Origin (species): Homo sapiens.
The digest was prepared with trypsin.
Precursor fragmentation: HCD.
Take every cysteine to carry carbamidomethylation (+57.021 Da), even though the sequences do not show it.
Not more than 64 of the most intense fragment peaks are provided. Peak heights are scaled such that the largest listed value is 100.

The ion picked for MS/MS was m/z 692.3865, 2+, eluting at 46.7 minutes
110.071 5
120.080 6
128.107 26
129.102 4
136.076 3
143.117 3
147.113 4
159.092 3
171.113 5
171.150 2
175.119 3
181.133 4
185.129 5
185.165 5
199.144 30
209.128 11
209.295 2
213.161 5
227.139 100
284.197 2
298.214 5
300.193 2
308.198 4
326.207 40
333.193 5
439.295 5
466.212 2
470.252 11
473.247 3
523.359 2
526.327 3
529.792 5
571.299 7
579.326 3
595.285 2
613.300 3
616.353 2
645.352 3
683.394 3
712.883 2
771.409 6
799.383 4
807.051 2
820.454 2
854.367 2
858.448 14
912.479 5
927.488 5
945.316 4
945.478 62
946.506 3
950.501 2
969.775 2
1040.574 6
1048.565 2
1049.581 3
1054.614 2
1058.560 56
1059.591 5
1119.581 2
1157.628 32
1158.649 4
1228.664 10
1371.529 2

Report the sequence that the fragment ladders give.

Precursor m/z 692.3865, charge 2+, neutral mass 1382.758 Da.

y ladder, starting at 19.018 for water plus a proton, read from the C-terminus:
y1 147.113: +128.095 = K
y2 333.193: +186.080 = W
y3 470.252: +137.059 = H
y4 571.299: +101.047 = T
y6 771.409: +200.110 = a gap that fits L/I + S, or T + V (order open)
y7 858.448: +87.039 = S
y8 945.478: +87.030 = S
y9 1058.560: +113.082 = L/I
y10 1157.628: +99.068 = V
y11 1228.664: +71.036 = A
How far from the last y ion to MH+? 155.10 = L/I with the terminal +42.01

The b ions, taken from the N-terminus, build up from a proton (1.007):
b(n) 227.139: +226.132 = a gap, left open
b(n) 326.207: +99.068 = V
b(n) 439.295: +113.088 = L/I
b(n) 526.327: +87.032 = S

Combined: [Acetyl]-LAVLSS[gap 200.110]THWK. These steps give only the mass of each gap. Each L may be isoleucine.

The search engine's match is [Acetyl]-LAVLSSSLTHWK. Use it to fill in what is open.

- SL: calculated 200.116, observed 200.110
Total: 1382.756 Da calculated, 1382.758 Da from the precursor.

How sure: confident, 99%
Ion assignments:
b2: 227.139
y8: 945.478
y9: 1058.560
b3: 326.207
y10: 1157.628
a2: 199.144
a1: 128.107
y7: 858.448
y3: 470.252
b2-H2O: 209.128
y11: 1228.664
y4: 571.299
y6: 771.409
y9++: 529.792
immonium H: 110.071
y2: 333.193
internal VL: 213.161
a3: 298.214
b4: 439.295
internal AV: 171.113
internal VL-CO: 185.165
y1-H2O: 129.102
b3-H2O: 308.198
y1: 147.113
immonium W: 159.092
y10++: 579.326
y8++: 473.247
internal AV-CO: 143.117
b5: 526.327
internal AVL: 284.197
internal VLS: 300.193